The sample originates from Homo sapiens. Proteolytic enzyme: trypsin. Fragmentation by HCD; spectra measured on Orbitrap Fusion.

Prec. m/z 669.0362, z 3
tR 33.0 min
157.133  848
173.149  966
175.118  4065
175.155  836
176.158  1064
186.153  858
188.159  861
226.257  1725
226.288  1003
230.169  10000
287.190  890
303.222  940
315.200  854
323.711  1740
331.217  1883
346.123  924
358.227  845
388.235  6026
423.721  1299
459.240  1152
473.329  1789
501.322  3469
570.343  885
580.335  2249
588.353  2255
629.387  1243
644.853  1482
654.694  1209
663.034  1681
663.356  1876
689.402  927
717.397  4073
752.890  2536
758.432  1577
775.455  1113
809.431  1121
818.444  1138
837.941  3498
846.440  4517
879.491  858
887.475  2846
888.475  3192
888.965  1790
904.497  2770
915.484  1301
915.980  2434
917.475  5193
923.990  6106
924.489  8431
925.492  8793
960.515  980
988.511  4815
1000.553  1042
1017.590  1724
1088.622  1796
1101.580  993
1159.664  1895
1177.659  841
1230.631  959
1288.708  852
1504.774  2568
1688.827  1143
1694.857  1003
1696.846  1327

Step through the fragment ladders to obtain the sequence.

The precursor at m/z 669.0362, charge 3+, has a neutral mass of 2004.087 Da.

y series, reading in from the C-terminus, initial value water plus a proton (19.018):
y1 175.118: +156.100 = R
y? 775.455: +600.337 = residues not identified by this step
y? 904.497: +129.042 = E
y? 1017.590: +113.093 = L/I
y? 1088.622: +71.032 = A
y? 1159.664: +71.042 = A
y? 1288.708: +129.044 = E
y? 1504.774: +216.066 = a mass that would fit D + T, or E + S
Gap between the last y ion and the whole peptide (MH+): 500.32 = residues not identified by this step

b-ion ladder, read starting at the N-terminus, from a single proton (1.007):
b1 331.217: +330.210 = T with the terminal +229.16
b2 388.235: +57.018 = G
b3 501.322: +113.087 = L/I
b4 588.353: +87.031 = S
b5 717.397: +129.044 = E
b6 846.440: +129.043 = E
b7 917.475: +71.035 = A
b8 988.511: +71.036 = A
b9 1101.580: +113.069 = L/I
b10 1230.631: +129.051 = E

Reading, N- to C-terminus: (tmt)-TGLSEEAALE<gap 600.337>R (unresolved stretches are given as masses). Each L may be isoleucine.

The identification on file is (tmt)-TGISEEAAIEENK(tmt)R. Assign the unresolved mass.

The gap of 600.337 is ENK(tmt), calculated 600.343.
Total: 2004.089 Da calculated, 2004.087 Da from the precursor.

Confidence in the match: 99%
Peak identities: y1 175.118, cleaved tag 230.169, a1 303.222, y3-NH3 2+ 315.200, y3 2+ 323.711, b1 331.217, internal SEE 346.123, b2 388.235, a3 473.329, b3 501.322, b4-H2O 570.343, y8 2+ 580.335, b4 588.353, y3-NH3 629.387, y9 2+ 644.853, parent-H2O 3+ 663.034, parent-NH3 3+ 663.356, a5 689.402, b5 717.397, y11 2+ 752.890, y4-NH3 758.432, y4 775.455, y12 2+ 809.431, a6 818.444, y13 2+ 837.941, b6 846.440, y5-NH3 887.475, y5-NH3 isotope 888.475, y5 904.497, b13 2+ 915.980, b7 917.475, a8 960.515, b8 988.511, y6-NH3 1000.553, y6 1017.590, y7 1088.622, b9 1101.580, y8 1159.664, b10 1230.631, y9 1288.708, y11 1504.774